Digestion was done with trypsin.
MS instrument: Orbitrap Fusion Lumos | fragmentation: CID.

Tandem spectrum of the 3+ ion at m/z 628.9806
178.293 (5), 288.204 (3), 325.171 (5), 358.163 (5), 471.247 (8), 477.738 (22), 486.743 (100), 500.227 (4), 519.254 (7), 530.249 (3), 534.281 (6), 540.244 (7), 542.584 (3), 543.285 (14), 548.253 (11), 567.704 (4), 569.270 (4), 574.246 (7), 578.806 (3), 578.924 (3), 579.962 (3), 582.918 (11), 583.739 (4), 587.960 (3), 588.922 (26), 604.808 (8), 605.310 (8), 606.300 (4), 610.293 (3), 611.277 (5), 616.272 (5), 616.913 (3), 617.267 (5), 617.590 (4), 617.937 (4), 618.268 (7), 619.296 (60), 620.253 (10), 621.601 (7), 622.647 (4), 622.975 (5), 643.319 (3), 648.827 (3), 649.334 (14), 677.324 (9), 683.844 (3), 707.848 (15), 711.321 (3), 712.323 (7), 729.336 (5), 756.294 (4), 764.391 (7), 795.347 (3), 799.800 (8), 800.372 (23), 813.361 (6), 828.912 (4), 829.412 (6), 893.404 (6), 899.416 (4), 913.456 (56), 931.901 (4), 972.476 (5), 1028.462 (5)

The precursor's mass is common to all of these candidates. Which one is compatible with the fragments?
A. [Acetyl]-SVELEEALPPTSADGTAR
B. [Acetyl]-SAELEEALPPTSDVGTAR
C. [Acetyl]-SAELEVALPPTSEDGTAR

Option A.

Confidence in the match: 0.99
Matched peaks: {"b3": 358.163, "b4": 471.247, "y10-H2O++": 477.738, "y10++": 486.743, "y5": 519.254, "y11-H2O++": 534.281, "y11++": 543.285, "y12++": 578.806, "precursor-H2O+++": 622.975, "y7": 677.324, "y14++": 707.848, "b6-H2O": 711.321, "b6": 729.336, "y15++": 764.391, "b7": 800.372, "y16++": 828.912, "y16++ iso1": 829.412, "b8": 913.456, "y10": 972.476}